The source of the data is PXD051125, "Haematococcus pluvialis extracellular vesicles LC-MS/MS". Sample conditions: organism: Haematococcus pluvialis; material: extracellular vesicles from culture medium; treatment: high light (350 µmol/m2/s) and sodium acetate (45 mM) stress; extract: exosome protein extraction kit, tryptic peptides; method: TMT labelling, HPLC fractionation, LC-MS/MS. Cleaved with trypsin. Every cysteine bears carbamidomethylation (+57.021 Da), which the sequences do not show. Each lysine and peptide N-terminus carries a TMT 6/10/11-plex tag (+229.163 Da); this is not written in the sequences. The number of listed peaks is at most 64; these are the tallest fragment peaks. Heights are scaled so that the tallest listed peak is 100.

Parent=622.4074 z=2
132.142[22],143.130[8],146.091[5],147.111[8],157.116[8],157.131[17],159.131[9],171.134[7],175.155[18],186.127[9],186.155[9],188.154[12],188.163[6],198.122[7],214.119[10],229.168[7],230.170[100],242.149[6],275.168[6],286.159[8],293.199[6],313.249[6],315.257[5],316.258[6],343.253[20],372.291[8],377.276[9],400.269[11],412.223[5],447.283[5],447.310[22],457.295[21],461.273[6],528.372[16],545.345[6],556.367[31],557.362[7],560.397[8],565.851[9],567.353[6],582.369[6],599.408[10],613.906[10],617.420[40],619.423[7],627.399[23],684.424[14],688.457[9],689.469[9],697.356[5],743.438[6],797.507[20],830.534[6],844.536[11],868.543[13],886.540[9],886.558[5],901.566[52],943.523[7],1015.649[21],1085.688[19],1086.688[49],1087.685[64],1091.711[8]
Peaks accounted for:
mz,ion
214.119,GGV internal
230.170,cleaved tag
242.149,AGL internal
315.257,a1
343.253,b1
400.269,b2
447.310,y2
457.295,b3
528.372,a4
556.367,b4
560.397,y3
599.408,y4-H2O
613.906,prec-NH3²⁺
617.420,y4
627.399,b5
684.424,b6
688.457,y5
797.507,b7
844.536,y7
868.543,b8
901.566,y8
Candidate peptides:
#1 LGGVAGLAK, probability 99%
Calculated monoisotopic mass: 1242.8066 Da | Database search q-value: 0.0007 | Observed mass: 1242.800 Da | Residues whose order the peaks leave open: none